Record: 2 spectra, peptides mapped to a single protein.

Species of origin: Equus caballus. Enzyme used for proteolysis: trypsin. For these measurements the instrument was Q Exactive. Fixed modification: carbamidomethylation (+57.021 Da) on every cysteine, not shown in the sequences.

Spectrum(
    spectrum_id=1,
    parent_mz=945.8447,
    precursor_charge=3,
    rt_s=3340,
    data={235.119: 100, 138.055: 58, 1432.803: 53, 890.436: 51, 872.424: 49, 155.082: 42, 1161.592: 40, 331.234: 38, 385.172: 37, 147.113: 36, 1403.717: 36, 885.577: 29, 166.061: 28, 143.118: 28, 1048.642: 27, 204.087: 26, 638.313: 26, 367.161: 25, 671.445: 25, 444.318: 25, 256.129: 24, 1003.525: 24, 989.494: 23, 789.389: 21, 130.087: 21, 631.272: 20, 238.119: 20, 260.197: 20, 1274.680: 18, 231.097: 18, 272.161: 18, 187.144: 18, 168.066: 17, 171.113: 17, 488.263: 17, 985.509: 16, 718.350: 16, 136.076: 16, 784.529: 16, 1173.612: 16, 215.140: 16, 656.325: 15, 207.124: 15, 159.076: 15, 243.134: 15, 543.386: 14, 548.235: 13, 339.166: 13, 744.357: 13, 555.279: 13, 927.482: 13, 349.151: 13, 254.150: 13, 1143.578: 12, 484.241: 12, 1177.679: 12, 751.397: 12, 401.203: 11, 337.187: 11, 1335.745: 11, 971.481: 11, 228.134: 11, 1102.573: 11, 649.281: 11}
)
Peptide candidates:
#1 PHPGVTEATITGLEPGTEYTIQVIAIK [99%]
Fragment matches: b2 at 235.12, y13 at 1432.80, b9 at 890.44, b9-H2O at 872.42, PG internal at 155.08, b12 at 1161.59, y3 at 331.23, EPGT internal at 385.17, y1 at 147.11, b14 at 1403.72, y8 at 885.58, GL-CO internal at 143.12, y9 at 1048.64, y6 at 671.45, y4 at 444.32, PGT internal at 256.13, b10 at 1003.53, b8 at 789.39, y1-NH3 at 130.09, PGT-H2O internal at 238.12, y2 at 260.20, b13 at 1274.68, TE internal at 231.10, ITG internal at 272.16, TI-CO internal at 187.14, GL internal at 171.11, b5 at 488.26, b10-H2O at 985.51, b7 at 718.35, immonium Y at 136.08, y7 at 784.53, TI internal at 215.14, a2 at 207.12, TG internal at 159.08, LE internal at 243.13, y5 at 543.39, PGTEY internal at 548.24, PGVTEA internal at 555.28, PGV internal at 254.15, b12-H2O at 1143.58, PGVTE internal at 484.24, y10 at 1177.68, VTEA internal at 401.20, y12 at 1335.75, QV internal at 228.13, PGTEYT internal at 649.28

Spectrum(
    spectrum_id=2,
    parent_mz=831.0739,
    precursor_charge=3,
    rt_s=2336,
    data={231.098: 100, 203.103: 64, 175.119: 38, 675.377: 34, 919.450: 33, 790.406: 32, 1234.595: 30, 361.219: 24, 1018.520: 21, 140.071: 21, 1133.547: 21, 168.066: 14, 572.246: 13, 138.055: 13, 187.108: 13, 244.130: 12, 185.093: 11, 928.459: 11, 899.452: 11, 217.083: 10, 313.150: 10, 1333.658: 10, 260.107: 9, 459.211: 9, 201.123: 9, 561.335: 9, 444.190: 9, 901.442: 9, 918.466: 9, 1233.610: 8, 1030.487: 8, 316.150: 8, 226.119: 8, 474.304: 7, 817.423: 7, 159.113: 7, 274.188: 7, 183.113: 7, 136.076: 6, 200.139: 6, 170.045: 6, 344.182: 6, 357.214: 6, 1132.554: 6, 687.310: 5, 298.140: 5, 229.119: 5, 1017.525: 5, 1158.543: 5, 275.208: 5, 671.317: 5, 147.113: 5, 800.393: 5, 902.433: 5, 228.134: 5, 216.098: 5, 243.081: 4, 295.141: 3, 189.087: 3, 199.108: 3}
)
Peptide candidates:
#1 TEIDKPSQMQVTDVQ[+0.9840]DNSISVR [98%]
Fragment matches: b2 at 231.10, a2 at 203.10, y1 at 175.12, y6 at 675.38, y8 at 919.45, y7 at 790.41, y11 at 1234.60, y3 at 361.22, y9 at 1018.52, y10 at 1133.55, PSQMQ internal at 572.25, SV internal at 187.11, DK internal at 244.13, PS internal at 185.09, b8 at 899.45, TD internal at 217.08, PSQ internal at 313.15, y12 at 1333.66, QM internal at 260.11, b4 at 459.21, VT internal at 201.12, y5 at 561.34, PSQM internal at 444.19, y8-H2O at 901.44, b9 at 1030.49, VTD internal at 316.15, y4 at 474.30, SV-CO internal at 159.11, y2 at 274.19, VT-H2O internal at 183.11, QV-CO internal at 200.14, b3 at 344.18, IDK internal at 357.21, VTD-H2O internal at 298.14, ID internal at 229.12, b10 at 1158.54, b12-NH3++ at 671.32, y8-NH3 at 902.43, QV internal at 228.13, SQ internal at 216.10, PSQ-H2O internal at 295.14, TD-CO internal at 189.09

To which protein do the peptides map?
Fibronectin (FN1, Q28377).